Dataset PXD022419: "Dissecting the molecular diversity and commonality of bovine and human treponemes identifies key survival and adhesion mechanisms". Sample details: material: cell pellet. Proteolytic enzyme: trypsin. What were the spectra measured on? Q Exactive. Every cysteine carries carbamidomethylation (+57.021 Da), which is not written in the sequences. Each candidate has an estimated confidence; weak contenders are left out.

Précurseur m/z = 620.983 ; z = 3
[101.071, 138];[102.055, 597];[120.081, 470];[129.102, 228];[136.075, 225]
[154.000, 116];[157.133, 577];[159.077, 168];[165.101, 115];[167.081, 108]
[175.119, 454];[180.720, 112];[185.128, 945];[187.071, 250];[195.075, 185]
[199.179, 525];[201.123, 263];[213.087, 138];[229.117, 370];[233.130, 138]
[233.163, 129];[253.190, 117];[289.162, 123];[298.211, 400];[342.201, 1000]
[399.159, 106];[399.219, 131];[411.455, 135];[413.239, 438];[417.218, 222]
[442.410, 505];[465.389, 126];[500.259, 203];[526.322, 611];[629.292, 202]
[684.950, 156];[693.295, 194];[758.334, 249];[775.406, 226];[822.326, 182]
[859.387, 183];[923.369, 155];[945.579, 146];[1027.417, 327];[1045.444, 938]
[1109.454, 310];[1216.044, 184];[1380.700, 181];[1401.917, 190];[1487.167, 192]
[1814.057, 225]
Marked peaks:
175.119,y1
289.162,y2
417.218,y3
693.295,y5
822.326,y6
1109.454,y9
185.128,b2
298.211,b3
526.322,b5
500.259,y4-CH4SO
859.387,y7-CH4SO
1045.444,y9-CH4SO
157.133,a2
342.201,IID internal
413.239,AIID internal
101.071,imm. Q
102.055,imm. E
Call: LAIIDLIGETEEM(ox)QNR - 99%
Formula: C78H133N21O29S; Theoretical neutral mass: 1859.9299 Da; Backbone bonds with an ion: 9 of 15; Measured neutral mass: 1859.927 Da; Stretches of unproven order: L1-A2, I4-D5, G8-T10, E12-M13